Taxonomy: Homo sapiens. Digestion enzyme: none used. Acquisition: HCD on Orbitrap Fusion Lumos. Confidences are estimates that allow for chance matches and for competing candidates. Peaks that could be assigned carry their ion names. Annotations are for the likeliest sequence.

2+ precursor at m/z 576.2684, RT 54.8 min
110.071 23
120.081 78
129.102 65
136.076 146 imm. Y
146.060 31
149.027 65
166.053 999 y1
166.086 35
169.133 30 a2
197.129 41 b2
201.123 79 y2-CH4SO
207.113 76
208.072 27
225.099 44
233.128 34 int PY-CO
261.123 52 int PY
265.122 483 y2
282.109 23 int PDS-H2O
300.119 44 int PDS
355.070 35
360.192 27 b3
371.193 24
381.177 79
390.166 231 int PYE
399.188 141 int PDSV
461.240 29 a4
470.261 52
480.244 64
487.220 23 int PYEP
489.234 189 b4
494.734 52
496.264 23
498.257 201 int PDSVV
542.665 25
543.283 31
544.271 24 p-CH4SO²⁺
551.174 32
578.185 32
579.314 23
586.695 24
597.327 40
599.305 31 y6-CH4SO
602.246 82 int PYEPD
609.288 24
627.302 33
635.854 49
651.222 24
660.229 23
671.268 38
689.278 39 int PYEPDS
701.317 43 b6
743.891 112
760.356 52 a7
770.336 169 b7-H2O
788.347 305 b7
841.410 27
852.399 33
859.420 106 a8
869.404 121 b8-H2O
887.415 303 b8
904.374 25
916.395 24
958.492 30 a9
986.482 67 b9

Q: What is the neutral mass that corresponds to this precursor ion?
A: From (m/z − 1.00728) × 2 we get 1150.522 Da.

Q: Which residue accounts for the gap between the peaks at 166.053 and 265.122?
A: Spacing 99.069 -> valine (V), residue mass 99.068.

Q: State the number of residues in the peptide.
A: Its length is 10 residues.

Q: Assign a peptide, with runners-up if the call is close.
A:
* VPYEPDSVVM[+15.9949] - confident, 99%

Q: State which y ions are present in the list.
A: y1 and y2.